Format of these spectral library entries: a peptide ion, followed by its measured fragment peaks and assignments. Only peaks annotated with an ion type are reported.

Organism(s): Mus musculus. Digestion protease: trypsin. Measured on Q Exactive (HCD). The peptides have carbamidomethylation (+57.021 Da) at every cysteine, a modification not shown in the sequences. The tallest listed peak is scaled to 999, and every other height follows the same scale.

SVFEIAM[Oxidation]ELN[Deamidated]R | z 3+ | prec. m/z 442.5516
102.055 (85) immonium E,
120.080 (839) immonium F,
158.092 (40) y1-17,
159.112 (999) a2,
175.118 (251) y1,
187.107 (152) b2,
290.145 (75) y2,
334.175 (69) b3,
403.230 (77) y3,
445.209 (56) b4-18,
463.216 (80) b4,
532.273 (115) y4,
615.308 (115) y5-64,
679.304 (41) y5,
686.344 (150) y6-64,
750.342 (89) y6,
799.432 (188) y7-64
Posterior probability: 99%